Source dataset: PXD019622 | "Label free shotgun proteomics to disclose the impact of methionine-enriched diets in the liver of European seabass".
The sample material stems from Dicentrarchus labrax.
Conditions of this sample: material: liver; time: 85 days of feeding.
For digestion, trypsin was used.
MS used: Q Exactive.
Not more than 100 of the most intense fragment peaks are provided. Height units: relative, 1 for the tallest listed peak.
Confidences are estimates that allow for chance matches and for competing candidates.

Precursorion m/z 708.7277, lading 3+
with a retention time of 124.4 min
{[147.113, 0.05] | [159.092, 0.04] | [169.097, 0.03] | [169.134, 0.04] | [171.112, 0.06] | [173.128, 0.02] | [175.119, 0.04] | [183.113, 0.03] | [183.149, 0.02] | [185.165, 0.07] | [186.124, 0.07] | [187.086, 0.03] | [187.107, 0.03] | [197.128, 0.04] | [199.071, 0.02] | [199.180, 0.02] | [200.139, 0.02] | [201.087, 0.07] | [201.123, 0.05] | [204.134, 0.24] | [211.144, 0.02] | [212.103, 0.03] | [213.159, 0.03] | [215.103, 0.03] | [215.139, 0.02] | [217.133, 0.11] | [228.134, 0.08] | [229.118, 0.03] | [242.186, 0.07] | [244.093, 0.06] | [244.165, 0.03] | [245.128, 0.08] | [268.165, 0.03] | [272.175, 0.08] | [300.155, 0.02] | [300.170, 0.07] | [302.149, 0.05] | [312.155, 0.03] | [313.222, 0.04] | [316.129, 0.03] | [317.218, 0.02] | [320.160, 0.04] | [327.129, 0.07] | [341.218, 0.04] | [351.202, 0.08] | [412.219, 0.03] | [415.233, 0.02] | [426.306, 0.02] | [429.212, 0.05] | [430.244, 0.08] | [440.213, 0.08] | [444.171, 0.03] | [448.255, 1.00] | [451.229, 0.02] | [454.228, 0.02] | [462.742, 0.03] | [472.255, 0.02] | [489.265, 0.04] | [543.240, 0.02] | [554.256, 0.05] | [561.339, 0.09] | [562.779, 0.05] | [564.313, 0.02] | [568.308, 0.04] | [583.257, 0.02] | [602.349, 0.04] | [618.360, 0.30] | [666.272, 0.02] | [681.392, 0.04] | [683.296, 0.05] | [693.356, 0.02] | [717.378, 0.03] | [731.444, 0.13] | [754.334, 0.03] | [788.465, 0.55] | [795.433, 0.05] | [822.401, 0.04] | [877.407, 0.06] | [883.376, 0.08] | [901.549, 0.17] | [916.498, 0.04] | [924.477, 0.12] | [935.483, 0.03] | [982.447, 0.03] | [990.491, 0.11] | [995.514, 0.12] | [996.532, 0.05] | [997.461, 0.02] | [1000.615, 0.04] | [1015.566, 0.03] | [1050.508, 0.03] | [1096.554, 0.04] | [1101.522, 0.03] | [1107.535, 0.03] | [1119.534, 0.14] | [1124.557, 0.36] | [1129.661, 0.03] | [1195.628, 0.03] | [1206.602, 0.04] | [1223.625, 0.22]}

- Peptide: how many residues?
  20 amino acid residues.

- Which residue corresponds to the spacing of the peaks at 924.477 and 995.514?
  Observed 71.037, residue mass 71.037, matched to alanine (A).

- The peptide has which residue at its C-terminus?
  K, lysine.

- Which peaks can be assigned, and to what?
  y1 147.113 | y2 204.134 | y3 351.202 | y4 448.255 | y5 561.339 | y6 618.360 | y7 731.444 | y8 788.465 | y9 901.549 | y10 1000.615 | y11 1129.661 | b2 242.186 | b5 568.308 | b6 681.392 | b7 795.433 | b8 924.477 | b8++ 462.742 | b9 995.514 | b10 1124.557 | b10++ 562.779 | b11 1223.625 | y2-H2O 186.124 | y2-NH3 187.107 | y4-H2O 430.244 | b8-NH3++ 454.228 | b10-NH3 1107.535 | b11-NH3 1206.602 | a10 1096.554 | a11 1195.628 | internal IG 171.112 | internal LP-CO 183.149 | internal VI-CO 185.165 | internal IN-CO 200.139 | internal EA 201.087 | internal DI-CO 201.123 | internal LP 211.144 | internal PN 212.103 | internal VI 213.159 | internal PF-CO 217.133 | internal IN 228.134 | internal DI 229.118 | internal NE 244.093 | internal PF 245.128 | internal GLP 268.165 | internal AEV 300.155 | internal PFG 302.149 | internal PND 327.129 | internal IGLG 341.218 | internal GLPF 415.233 | internal LPND 440.213 | internal NEAE 444.171 | internal PNDIN 554.256 | internal PNDINE 683.296

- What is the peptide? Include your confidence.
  {"KLPNDINEAEVIGLGLPFGK": "very high"}

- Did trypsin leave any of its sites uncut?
  Cleavage was missed after K1, for a total of 1.